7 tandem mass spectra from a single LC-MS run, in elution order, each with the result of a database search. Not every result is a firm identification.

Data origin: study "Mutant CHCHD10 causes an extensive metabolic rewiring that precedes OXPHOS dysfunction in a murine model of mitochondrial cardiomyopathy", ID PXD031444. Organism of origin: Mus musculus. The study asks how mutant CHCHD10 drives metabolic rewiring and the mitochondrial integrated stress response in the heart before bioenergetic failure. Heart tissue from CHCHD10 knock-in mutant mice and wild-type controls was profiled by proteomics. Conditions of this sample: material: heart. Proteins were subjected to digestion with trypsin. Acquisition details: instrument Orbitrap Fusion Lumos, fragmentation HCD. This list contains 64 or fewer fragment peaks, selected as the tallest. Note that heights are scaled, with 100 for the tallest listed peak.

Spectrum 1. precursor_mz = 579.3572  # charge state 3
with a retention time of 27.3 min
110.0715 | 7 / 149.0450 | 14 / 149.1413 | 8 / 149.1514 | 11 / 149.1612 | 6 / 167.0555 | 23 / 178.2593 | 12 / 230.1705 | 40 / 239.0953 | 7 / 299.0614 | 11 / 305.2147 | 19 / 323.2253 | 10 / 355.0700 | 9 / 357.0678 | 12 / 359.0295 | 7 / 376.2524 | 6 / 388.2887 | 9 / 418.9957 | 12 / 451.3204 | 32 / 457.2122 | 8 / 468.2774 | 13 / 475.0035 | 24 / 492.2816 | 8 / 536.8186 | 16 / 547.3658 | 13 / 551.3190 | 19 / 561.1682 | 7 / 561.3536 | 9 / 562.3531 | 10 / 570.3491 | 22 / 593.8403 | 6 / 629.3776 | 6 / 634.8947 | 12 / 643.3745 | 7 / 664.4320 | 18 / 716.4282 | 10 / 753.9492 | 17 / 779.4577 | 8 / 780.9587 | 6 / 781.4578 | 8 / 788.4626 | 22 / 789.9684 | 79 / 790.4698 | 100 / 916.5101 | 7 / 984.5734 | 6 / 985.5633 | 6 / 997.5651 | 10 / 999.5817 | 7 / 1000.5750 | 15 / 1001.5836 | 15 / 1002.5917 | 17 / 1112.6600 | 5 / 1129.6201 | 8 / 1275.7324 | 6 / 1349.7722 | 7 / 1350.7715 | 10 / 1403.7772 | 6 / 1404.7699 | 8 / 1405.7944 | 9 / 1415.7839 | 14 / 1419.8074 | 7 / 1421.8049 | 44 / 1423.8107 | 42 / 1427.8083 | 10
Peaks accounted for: 451.3204 -> y1, 305.2147 -> cleaved tag, 664.4320 -> y3, 536.8186 -> b4^2, 468.2774 -> b1, 634.8947 -> y6^2, 779.4577 -> y4, 643.3745 -> b6^2, 593.8403 -> b5^2
Suggested sequence: (tmtpro)-YGK(tmtpro)DNVK(tmtpro) - 0.90
Monoisotopic mass: 1735.0450 Da; Species: Mus musculus

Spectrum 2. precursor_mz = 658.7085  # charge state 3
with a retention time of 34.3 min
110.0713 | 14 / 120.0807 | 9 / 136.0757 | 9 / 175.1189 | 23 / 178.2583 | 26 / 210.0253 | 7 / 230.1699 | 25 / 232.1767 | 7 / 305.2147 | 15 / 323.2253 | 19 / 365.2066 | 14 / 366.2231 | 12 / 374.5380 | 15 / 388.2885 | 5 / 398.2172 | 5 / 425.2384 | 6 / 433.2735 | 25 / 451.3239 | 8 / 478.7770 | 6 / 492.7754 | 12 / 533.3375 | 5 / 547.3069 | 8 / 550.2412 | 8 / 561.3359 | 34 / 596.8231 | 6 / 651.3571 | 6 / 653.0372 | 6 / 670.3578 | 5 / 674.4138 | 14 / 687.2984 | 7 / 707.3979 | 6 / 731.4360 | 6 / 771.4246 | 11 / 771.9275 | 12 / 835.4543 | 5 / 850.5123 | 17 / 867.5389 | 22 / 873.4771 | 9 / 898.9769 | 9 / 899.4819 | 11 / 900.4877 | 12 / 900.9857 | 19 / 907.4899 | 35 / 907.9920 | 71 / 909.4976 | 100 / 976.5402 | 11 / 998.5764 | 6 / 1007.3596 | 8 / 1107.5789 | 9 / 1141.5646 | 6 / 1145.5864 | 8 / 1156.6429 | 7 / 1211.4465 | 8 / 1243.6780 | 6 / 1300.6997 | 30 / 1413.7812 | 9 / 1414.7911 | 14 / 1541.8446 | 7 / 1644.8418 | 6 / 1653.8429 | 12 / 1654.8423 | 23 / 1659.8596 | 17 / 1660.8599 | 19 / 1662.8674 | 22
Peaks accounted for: 561.3359 -> b2, 1300.6997 -> y9, 433.2735 -> b1, 175.1189 -> y1, 867.5389 -> y4, 850.5123 -> y4-NH3, 305.2147 -> cleaved tag, 1414.7911 -> y10 isotope, 674.4138 -> b3, 771.9275 -> y11^2 isotope, 976.5402 -> b7, 771.4246 -> y11^2, 136.0757 -> Y immonium, 1107.5789 -> b8, 1413.7812 -> y10, 1156.6429 -> y7, 1541.8446 -> y11, 1243.6780 -> y8, 653.0372 -> p-NH3^3, 731.4360 -> b4, 998.5764 -> y5, 707.3979 -> y10^2, 533.3375 -> a2
Suggested sequence: (tmtpro)-QQIGSSAMPYK(tmtpro)R - 0.99
Monoisotopic mass: 1973.1014 Da; Species: Mus musculus

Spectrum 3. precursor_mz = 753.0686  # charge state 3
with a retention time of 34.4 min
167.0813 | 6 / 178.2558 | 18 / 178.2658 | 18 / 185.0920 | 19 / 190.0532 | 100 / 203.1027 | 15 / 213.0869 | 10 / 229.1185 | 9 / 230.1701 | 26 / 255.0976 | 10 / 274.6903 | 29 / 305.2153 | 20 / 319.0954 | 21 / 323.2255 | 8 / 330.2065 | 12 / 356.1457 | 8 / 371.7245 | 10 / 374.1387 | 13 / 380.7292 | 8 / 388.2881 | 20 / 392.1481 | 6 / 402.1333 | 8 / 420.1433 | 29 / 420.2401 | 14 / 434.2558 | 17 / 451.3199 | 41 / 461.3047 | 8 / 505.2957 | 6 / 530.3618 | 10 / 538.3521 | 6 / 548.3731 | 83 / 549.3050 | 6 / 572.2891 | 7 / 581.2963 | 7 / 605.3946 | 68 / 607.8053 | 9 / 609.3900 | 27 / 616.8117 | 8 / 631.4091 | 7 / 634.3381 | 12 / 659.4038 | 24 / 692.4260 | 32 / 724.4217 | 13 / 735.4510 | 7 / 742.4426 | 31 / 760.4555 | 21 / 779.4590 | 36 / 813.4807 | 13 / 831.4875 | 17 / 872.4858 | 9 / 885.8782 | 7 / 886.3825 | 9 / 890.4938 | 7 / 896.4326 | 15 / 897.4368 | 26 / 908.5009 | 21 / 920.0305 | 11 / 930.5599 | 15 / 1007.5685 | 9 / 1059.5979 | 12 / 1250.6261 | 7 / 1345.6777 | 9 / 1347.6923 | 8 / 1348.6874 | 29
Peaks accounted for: 190.0532 -> b1, 548.3731 -> y2, 605.3946 -> y3, 451.3199 -> y1, 779.4590 -> y5, 692.4260 -> y4, 274.6903 -> y2^2, 420.1433 -> b3, 659.4038 -> PK(tmtpro)E internal, 760.4555 -> ETPK(tmtpro) internal, 319.0954 -> b2, 908.5009 -> y6, 305.2153 -> cleaved tag, 831.4875 -> PK(tmtpro)ETA internal, 930.5599 -> PK(tmtpro)ETAV internal, 530.3618 -> y2-H2O, 255.0976 -> b2-CH4SO, 229.1185 -> VE internal, 1007.5685 -> y7, 402.1333 -> b3-H2O, 356.1457 -> b3-CH4SO, 616.8117 -> b8-H2O^2, 890.4938 -> y6-H2O, 1250.6261 -> b8, 631.4091 -> TPK(tmtpro) internal, 581.2963 -> b7-H2O^2, 392.1481 -> a3
Suggested sequence: (ac)-M(ox)ETPK(tmtpro)ETAVESSGPK(tmtpro) - 0.99
Monoisotopic mass: 2256.1805 Da; Species: Mus musculus

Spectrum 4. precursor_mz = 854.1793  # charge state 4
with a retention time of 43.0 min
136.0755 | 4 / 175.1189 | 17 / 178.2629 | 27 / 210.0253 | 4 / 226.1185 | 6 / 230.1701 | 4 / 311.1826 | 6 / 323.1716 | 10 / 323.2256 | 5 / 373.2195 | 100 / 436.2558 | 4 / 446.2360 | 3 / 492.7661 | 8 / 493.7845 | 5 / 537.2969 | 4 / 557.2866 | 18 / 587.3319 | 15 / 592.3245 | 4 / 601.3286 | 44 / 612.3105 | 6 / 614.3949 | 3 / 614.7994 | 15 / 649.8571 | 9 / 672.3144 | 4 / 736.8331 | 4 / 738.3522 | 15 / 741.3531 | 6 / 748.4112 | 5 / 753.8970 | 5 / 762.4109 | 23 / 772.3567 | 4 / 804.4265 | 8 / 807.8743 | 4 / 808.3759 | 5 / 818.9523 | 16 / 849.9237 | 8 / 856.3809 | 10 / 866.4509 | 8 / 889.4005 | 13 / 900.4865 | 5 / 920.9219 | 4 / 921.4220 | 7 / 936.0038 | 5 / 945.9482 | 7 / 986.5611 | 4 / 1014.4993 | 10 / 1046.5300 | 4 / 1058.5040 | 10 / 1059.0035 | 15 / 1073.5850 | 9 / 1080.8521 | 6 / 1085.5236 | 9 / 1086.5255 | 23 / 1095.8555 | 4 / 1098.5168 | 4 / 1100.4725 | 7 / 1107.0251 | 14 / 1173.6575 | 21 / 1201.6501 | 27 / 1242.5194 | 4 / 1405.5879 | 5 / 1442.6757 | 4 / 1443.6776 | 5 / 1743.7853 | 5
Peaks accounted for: 373.2195 -> y3, 601.3286 -> b8^2, 1201.6501 -> b8, 762.4109 -> b11^2, 1173.6575 -> a8, 557.2866 -> y10^2, 175.1189 -> y1, 818.9523 -> b12^2, 614.7994 -> y11^2, 1059.0035 -> y19^2 isotope, 738.3522 -> y20^3, 1107.0251 -> y20^2, 889.4005 -> y16^2, 1014.4993 -> b25^3, 323.1716 -> QPP internal, 1058.5040 -> y19^2, 1073.5850 -> b7, 649.8571 -> b9^2, 849.9237 -> p-NH3^4, 492.7661 -> y9^2, 866.4509 -> y8-NH3, 945.9482 -> y17^2, 226.1185 -> QP internal, 311.1826 -> RGP internal, 493.7845 -> b6^2, 900.4865 -> b13^2, 808.3759 -> y15^2 isotope, 753.8970 -> b11-NH3^2, 936.0038 -> b14^2, 986.5611 -> b6, 592.3245 -> b8-H2O^2, 436.2558 -> PPQL internal, 736.8331 -> y13^2, 672.3144 -> y12^2, 537.2969 -> b7^2, 136.0755 -> Y immonium, 807.8743 -> y15^2, 1098.5168 -> y20-NH3^2, 772.3567 -> y14^2, 614.3949 -> b3-NH3
Suggested sequence: (tmtpro)-IRGPEESQPPQLYAAEDDETPAARDPTR - 0.99
Monoisotopic mass: 3412.6820 Da; Species: Mus musculus

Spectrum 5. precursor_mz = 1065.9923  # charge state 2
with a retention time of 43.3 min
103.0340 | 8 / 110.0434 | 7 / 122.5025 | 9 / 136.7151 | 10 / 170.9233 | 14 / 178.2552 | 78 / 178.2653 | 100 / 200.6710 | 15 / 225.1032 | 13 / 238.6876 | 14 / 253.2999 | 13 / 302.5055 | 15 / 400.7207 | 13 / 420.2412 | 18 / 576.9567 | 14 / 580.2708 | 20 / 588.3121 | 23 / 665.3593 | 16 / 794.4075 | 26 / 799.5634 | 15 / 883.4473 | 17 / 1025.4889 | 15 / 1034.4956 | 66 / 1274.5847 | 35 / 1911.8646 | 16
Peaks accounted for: 794.4075 -> b4, 588.3121 -> y5, 580.2708 -> b2, 420.2412 -> b1, 665.3593 -> a3
Suggested sequence: (tmtpro)-DC(cam)LTPM(ox)GMTSENVAER - 0.60; (tmtpro)-DC(cam)LTPMGM(ox)TSENVAER - 0.30
Species: Mus musculus

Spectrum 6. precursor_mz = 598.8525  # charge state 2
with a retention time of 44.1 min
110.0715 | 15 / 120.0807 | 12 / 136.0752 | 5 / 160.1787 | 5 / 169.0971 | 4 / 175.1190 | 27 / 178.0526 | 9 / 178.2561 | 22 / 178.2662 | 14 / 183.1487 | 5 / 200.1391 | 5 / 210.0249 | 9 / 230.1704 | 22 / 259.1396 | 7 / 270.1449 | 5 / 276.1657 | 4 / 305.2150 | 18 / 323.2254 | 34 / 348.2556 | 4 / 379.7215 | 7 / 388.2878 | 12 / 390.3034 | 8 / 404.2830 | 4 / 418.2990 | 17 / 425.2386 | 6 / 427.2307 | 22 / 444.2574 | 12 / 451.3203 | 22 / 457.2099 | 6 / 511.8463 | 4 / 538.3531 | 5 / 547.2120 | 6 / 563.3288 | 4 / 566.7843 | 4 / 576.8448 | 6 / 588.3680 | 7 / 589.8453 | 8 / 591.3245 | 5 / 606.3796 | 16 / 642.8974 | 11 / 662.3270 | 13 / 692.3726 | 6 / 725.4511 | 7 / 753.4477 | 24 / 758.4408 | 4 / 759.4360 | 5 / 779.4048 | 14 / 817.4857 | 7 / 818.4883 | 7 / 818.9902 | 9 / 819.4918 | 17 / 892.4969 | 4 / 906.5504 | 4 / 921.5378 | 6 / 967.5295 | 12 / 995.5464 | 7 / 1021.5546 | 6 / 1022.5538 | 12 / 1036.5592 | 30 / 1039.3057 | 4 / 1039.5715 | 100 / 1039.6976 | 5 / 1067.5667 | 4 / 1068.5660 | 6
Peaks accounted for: 175.1190 -> y1, 753.4477 -> b4, 427.2307 -> y4-NH3, 305.2150 -> cleaved tag, 418.2990 -> b1, 606.3796 -> b3, 779.4048 -> y7, 444.2574 -> y4, 120.0807 -> F immonium, 390.3034 -> a1, 589.8453 -> p-H2O^2, 588.3680 -> b3-H2O, 725.4511 -> a4, 259.1396 -> y2-NH3, 921.5378 -> b6, 692.3726 -> y6, 270.1449 -> PAT internal, 591.3245 -> y5, 276.1657 -> y2
Suggested sequence: (tmtpro)-LSTFPATR - 0.99
Monoisotopic mass: 1195.6886 Da; Species: Mus musculus

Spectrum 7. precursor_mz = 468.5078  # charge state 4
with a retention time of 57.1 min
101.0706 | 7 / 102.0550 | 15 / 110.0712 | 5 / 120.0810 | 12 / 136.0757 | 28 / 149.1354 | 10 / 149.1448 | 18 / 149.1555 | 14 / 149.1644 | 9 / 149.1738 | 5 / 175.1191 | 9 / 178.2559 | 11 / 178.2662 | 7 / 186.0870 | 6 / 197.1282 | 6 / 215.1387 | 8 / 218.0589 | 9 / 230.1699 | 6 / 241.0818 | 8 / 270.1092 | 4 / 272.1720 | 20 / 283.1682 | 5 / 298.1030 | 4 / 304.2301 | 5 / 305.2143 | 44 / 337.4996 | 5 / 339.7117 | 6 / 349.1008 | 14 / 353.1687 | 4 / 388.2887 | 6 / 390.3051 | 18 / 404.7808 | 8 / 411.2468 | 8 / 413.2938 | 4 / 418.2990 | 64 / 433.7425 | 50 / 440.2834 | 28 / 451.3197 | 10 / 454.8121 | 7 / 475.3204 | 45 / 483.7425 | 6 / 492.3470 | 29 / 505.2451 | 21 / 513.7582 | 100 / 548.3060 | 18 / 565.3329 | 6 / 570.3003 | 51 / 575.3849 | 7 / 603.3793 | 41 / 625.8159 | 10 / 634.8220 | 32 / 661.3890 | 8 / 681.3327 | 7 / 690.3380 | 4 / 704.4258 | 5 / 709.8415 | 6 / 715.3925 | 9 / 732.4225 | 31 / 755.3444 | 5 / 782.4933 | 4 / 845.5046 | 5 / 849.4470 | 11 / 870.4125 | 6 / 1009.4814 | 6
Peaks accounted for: 513.7582 -> y8^2, 418.2990 -> b1, 570.3003 -> y9^2, 433.7425 -> y7^2, 475.3204 -> b2, 305.2143 -> cleaved tag, 603.3793 -> b3, 634.8220 -> y10^2, 732.4225 -> b4, 505.2451 -> y8-NH3^2, 272.1720 -> y2, 548.3060 -> y4-NH3, 390.3051 -> a1, 102.0550 -> E immonium, 349.1008 -> C(cam)GM internal, 849.4470 -> y7-NH3, 625.8159 -> y10-H2O^2, 175.1191 -> y1, 218.0589 -> C(cam)G internal, 715.3925 -> b4-NH3, 411.2468 -> y3-NH3, 661.3890 -> y5-NH3, 575.3849 -> a3, 101.0706 -> Q immonium, 186.0870 -> GQ internal, 339.7117 -> y5^2, 1009.4814 -> y8-NH3, 565.3329 -> y4, 110.0712 -> H immonium, 283.1682 -> y4^2, 704.4258 -> a4, 845.5046 -> b5, 690.3380 -> y11-NH3^2
Suggested sequence: (tmtpro)-LGQELC(cam)GMLHRPR - 0.99
Monoisotopic mass: 1869.9990 Da; Species: Mus musculus